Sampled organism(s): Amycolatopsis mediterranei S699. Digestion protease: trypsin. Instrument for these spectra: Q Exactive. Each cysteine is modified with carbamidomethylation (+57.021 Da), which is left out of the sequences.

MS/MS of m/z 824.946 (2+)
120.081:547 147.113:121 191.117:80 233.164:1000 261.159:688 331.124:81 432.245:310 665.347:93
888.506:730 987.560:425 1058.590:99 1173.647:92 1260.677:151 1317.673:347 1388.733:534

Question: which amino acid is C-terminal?
Lysine (K)

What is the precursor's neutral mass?
Applying (m/z − 1.00728) × 2 yields 1647.877 Da.

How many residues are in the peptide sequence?
It contains 16 residues.

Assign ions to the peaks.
[(147.113, "y1+"), (432.245, "y4+"), (888.506, "y8+"), (987.560, "y9+"), (1058.590, "y10+"), (1173.647, "y11+"), (1260.677, "y12+"), (1317.673, "y13+"), (1388.733, "y14+"), (261.159, "b2+"), (233.164, "a2+"), (331.124, "AGSD internal"), (120.081, "immonium F")]

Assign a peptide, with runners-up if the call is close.
LFAGSDAVTELIDAVK
Match confidence: 99%
Alternatives: none close

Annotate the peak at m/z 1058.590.
The peak at m/z 1058.590 is y10+: the last 10 residues (AVTELIDAVK), charge 1+.

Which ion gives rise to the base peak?
m/z 233.164 is assigned as a2+, that is, the first 2 residues (LF), charge 1+, minus CO.